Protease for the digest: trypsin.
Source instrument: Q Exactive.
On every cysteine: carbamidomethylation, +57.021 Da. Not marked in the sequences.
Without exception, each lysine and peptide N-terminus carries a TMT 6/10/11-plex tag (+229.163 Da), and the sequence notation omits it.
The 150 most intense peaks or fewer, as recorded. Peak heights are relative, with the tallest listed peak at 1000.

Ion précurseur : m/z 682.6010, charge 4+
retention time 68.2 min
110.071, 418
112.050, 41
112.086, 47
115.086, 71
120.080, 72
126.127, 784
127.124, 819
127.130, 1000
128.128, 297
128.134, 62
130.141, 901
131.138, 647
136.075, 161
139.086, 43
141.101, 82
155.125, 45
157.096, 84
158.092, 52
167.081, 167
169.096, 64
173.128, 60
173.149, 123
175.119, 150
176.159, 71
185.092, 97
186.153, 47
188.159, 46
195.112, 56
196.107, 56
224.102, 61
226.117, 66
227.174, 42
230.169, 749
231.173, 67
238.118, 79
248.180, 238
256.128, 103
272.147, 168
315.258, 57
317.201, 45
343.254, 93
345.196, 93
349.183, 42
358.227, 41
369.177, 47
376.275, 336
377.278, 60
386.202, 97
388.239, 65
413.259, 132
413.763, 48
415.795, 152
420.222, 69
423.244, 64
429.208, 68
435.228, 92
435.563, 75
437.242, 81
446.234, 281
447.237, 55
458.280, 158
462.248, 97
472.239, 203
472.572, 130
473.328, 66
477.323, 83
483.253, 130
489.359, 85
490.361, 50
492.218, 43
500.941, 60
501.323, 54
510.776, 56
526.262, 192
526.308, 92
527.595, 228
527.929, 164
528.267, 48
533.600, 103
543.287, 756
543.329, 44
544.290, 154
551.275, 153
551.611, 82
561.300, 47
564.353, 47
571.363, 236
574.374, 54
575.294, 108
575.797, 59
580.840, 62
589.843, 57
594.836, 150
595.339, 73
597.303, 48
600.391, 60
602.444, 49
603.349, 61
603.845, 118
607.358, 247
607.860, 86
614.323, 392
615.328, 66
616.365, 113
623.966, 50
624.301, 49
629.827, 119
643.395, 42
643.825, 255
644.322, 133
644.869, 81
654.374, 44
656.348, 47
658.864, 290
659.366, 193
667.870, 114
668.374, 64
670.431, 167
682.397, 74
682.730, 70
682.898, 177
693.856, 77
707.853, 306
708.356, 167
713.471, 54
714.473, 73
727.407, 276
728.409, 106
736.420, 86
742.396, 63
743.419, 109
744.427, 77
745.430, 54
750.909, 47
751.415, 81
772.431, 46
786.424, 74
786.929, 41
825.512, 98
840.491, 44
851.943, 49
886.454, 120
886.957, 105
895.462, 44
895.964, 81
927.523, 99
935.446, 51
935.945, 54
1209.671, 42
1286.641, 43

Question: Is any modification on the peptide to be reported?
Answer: Yes. On the peptide: phosphorylation on S6.

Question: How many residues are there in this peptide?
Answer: 23 residues in total.

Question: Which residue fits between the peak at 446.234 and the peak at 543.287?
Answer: Gap of 97.053 observed, consistent with residue mass 97.053 for proline (P).

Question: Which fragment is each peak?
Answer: 175.119 y1 +R, 349.183 y3 +SS, 446.234 y4 +P, 543.287 y5 +P, 272.147 y5++, 614.323 y6 +A, 727.407 y7 +L, 840.491 y8 +L, 927.523 y9 +S, 317.201 b1 +S, 388.239 b2 +A, 501.323 b3 +I, 600.391 b4 +V, 462.248 b6++ +RS[Phospho], 510.776 b7++ +P, 575.294 b8++ +E, 1286.641 b9 +H, 643.825 b9++, 707.853 b10++ +Q, 472.239 b10+++, 533.600 b12+++ +PS, 158.092 y1-NH3, 429.208 y4-NH3, 526.262 y5-NH3, 597.303 y6-NH3, 825.512 b6-H3PO4, 413.259 b6-H3PO4++, 526.308 b8-H3PO4++, 594.836 b9-H3PO4++, 658.864 b10-H3PO4++, 750.909 b12-H3PO4++, 786.424 b13-H3PO4++, 851.943 b14-H3PO4++, 895.462 b15-H3PO4++, 935.446 b15-H2O++, 473.328 a3, 141.101 int AP-CO, 157.096 int PS-CO, 167.081 int PS-H2O, 169.096 int AP, 185.092 int PS, 195.112 int PP, 226.117 int QP, 227.174 int LL, 238.118 int PSA-H2O, 256.128 int PSA, 369.177 int PPSS, 492.218 int PEHQ, 110.071 immonium H, 112.086 immonium R-NH3, 230.169 tag ion, 126.127 reporter, 127.124 reporter, 127.130 reporter, 128.128 reporter, 128.134 reporter, 130.141 reporter, 131.138 reporter, 231.173 tag ion M+1, 413.763 b6-H3PO4++ M+1, 447.237 y4 M+1, 472.572 b10+++ M+1, 544.290 y5 M+1, 575.797 b8++ M+1, 595.339 b9-H3PO4++ M+1, 615.328 y6 M+1, 644.322 b9++ M+1, 659.366 b10-H3PO4++ M+1, 708.356 b10++ M+1, 728.409 y7 M+1, 751.415 b12-H3PO4++ M+1, 786.929 b13-H3PO4++ M+1, 895.964 b15-H3PO4++ M+1, 935.945 b15-H2O++ M+1

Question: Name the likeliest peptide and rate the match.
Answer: {"SAIVRS[Phospho]PEHQPSAMSLLAPPSSR": 0.99}